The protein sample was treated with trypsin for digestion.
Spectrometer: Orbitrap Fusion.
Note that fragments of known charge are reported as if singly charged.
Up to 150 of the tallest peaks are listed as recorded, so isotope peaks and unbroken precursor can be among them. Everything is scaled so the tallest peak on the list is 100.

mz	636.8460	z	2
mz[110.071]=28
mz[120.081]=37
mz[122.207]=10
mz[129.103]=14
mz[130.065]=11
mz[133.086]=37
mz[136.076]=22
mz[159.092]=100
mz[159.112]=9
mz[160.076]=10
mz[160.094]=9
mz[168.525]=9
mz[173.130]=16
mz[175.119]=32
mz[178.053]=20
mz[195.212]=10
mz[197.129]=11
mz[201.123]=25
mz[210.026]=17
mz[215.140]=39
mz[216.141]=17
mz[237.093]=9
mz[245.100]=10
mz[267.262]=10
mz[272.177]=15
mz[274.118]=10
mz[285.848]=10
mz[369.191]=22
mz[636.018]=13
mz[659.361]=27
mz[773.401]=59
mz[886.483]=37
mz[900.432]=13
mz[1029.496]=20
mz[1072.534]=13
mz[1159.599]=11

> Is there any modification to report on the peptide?
No reportable modification.

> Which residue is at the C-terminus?
R, arginine.

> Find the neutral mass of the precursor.
In daltons, 1271.677, from (m/z − 1.00728) × 2.

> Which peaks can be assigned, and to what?
175.119 [y1]; 659.361 [y5]; 773.401 [y6]; 886.483 [y7]; 1159.599 [y9]; 201.123 [b2]; 369.191 [b3-18]; 173.130 [a2]; 274.118 [int(SW)]; 159.092 [immonium W]; 160.094 [immonium W isotope]

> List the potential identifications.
{"LSWLNGQWIR": 0.99}

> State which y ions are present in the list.
y1, y5, y6, y7 and y9.

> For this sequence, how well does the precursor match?
Theory gives m/z 636.8460; the error is then 0.0 ppm.

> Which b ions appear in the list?
b2.

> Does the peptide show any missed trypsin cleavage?
Zero missed sites.